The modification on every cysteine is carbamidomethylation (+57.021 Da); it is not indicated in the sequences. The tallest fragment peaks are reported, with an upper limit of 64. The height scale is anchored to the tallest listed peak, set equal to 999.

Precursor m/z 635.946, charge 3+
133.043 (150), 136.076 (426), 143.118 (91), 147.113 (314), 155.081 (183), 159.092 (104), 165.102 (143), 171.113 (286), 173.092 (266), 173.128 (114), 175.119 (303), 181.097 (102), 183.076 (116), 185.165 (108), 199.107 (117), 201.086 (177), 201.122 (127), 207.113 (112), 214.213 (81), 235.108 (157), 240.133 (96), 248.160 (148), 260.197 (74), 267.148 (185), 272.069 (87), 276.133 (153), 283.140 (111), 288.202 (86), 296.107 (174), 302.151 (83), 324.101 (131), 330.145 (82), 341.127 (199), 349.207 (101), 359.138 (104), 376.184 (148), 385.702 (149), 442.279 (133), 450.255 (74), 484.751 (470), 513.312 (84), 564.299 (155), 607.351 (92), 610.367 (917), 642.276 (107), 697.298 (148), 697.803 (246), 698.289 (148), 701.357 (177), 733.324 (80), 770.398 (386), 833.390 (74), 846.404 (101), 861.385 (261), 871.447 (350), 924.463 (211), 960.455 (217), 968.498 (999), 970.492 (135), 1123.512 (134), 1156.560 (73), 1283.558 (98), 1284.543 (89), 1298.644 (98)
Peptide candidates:
#1 EAFFQCYVCHNTTTK, confident
Modified residues: only the fixed ones
Share of listed intensity explained: 29%
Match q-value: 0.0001
Protein match: DNA replication licensing factor MCM4 (DPMN_179820, A0A9D4EHU2)
Residues: 299-313
Taxon: Dreissena polymorpha
Order not shown by the fragments: E1-A2, F3-Q5
Marked peaks:
| m/z | ion |
|---|---|
| 133.043 | imm. C(cam) |
| 136.076 | imm. Y |
| 147.113 | y1 |
| 173.092 | a2 |
| 183.076 | b2-H2O |
| 201.086 | b2 |
| 248.160 | y2 |
| 330.145 | b3-H2O |
| 349.207 | y3 |
| 450.255 | y4 |
| 564.299 | y5 |
| 642.276 | y10^2 |
| 697.298 | y11-H2O^2 |
| 697.803 | y11-NH3^2 |
| 701.357 | y6 |
| 861.385 | y7 |
| 960.455 | y8 |
| 1123.512 | y9 |
| 1283.558 | y10 |

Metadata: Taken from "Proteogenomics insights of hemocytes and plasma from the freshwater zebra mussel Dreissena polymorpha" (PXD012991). Organism of origin: Dreissena polymorpha. Cleaved with trypsin. Instrument | Q Exactive.